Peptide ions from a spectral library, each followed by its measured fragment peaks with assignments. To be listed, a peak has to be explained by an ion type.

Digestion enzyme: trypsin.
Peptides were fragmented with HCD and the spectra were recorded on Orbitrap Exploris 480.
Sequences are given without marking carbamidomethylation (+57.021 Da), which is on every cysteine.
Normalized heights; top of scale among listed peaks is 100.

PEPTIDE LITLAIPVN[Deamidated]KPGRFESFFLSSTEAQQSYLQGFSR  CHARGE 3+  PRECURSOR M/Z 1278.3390
```text
120.081:2 (immonium F)
175.119:4 (y1)
199.180:6 (a2)
215.138:5 (IT internal)
227.176:6 (b2)
242.150:2 (LQ internal)
286.177:5 (TLA internal)
310.213:4 (b3-H2O)
328.224:8 (b3)
381.252:3 (AIPV internal)
399.260:12 (ITLA internal)
423.299:4 (b4-H2O)
441.307:4 (b4)
466.240:3 (y4)
484.350:3 (a5)
494.334:11 (b5-H2O)
512.344:28 (b5)
594.306:2 (y5)
597.433:2 (a6)
607.420:5 (b6-H2O)
625.428:7 (b6)
707.387:2 (y6)
957.482:4 (y8)
1067.532:3 (y9-H2O)
1068.513:4 (y9-NH3)
1085.543:4 (y9)
1213.605:3 (y10)
1266.667:2 (b23-NH3²⁺)
1272.328:5 (precursor-H2O³⁺)
1275.205:4 (b23²⁺)
1284.629:4 (y11)
1374.729:2 (b25²⁺)
1385.184:5 (y24²⁺)
1413.685:3 (y12)
1506.738:3 (y26²⁺)
1556.256:2 (y27²⁺)
1595.787:5 (y28-H2O²⁺)
1604.801:100 (y28²⁺)
1661.337:12 (y29²⁺)
1688.814:3 (y15)
1696.850:10 (y30²⁺)
1753.400:3 (y31²⁺)
1803.911:4 (y32²⁺)
```
Confidence: 90%